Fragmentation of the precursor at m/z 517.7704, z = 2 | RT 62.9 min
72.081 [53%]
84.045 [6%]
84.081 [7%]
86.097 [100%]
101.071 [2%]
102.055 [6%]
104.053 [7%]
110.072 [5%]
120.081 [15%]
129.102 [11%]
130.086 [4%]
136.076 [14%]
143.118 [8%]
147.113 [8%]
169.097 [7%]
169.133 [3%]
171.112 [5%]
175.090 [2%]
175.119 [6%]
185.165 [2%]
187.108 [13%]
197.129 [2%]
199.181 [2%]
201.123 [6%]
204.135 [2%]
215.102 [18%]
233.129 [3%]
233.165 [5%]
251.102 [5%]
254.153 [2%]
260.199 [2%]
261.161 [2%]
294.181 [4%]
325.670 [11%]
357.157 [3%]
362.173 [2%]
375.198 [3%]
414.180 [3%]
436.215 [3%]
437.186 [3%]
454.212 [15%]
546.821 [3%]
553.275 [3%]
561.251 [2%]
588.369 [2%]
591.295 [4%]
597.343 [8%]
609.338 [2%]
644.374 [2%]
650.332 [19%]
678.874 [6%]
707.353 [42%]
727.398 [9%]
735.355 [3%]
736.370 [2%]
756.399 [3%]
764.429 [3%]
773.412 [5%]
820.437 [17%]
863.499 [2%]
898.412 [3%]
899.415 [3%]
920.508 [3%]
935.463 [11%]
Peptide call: VDIGPVC[Carbamidomethyl]FK
Probability: 0.99
Other possibilities: none found
Mods: carbamidomethylation on C7
Molecular formula: C47H75N11O13S
Precursor mass error: -0.4 ppm
From protein: Collagen alpha-2(I) chain (COL1A2, P08123)
Residues: 1358-1366
Protein's organism: Homo sapiens
Residues whose order the peaks leave open: none
Assigned peaks:
72.081 → immonium V
84.081 → immonium K-NH3
86.097 → immonium L/I
120.081 → immonium F
129.102 → y1-H2O
130.086 → y1-NH3
143.118 → int(IG-CO)
147.113 → y1
169.133 → int(PV-CO)
171.112 → int(IG)
187.108 → a2
197.129 → int(PV)
215.102 → b2
294.181 → y2
325.670 → y5²⁺
357.157 → int(PVC[Carbamidomethyl])
414.180 → int(GPVC[Carbamidomethyl])
437.186 → y3-NH3
454.212 → y3
553.275 → y4
650.332 → y5
707.353 → y6
820.437 → y7
935.463 → y8

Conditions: Source species: Homo sapiens. Conditions of this sample: material: lung tissue; clinical group: lung adenocarcinoma tumor; method: nanoLC-MS/MS, Q Exactive Plus, data-dependent, label-free. Fragmentation mode: HCD.